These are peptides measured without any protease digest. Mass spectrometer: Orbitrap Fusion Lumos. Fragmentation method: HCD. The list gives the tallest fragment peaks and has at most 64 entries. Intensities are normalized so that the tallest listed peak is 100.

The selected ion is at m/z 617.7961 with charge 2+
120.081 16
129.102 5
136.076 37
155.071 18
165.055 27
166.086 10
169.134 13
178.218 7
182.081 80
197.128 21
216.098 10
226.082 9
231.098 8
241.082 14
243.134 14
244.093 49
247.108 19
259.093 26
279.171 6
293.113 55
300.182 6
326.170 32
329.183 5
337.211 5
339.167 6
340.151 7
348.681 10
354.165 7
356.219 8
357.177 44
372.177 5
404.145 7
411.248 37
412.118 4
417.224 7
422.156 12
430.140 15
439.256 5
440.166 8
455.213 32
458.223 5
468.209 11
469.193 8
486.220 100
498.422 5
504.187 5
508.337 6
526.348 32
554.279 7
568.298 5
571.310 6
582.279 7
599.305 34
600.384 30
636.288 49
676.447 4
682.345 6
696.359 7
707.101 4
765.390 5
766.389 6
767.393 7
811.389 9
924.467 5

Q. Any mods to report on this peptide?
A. The answer is no.

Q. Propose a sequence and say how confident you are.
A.
1. NELEIPVEEY (99%)

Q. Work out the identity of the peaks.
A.
  182.081 y(1)
  440.166 y(3)
  636.288 y(5)
  244.093 b(2)
  357.177 b(3)
  486.220 b(4)
  599.305 b(5)
  696.359 b(6)
  924.467 b(8)
  293.113 y(2)-H2O
  422.156 y(3)-H2O
  226.082 b(2)-H2O
  339.167 b(3)-H2O
  340.151 b(3)-NH3
  468.209 b(4)-H2O
  469.193 b(4)-NH3
  582.279 b(5)-NH3
  216.098 a(2)
  329.183 a(3)
  458.223 a(4)
  571.310 a(5)
  169.134 int(PV-CO)
  197.128 int(PV)
  231.098 int(EE-CO)
  241.082 int(EE-H2O)
  243.134 int(EL)
  259.093 int(EE)
  326.170 int(PVE)
  354.165 int(ELE-H2O)
  356.219 int(LEI)
  372.177 int(ELE)
  439.256 int(EIPV)
  455.213 int(PVEE)
  136.076 imm. Y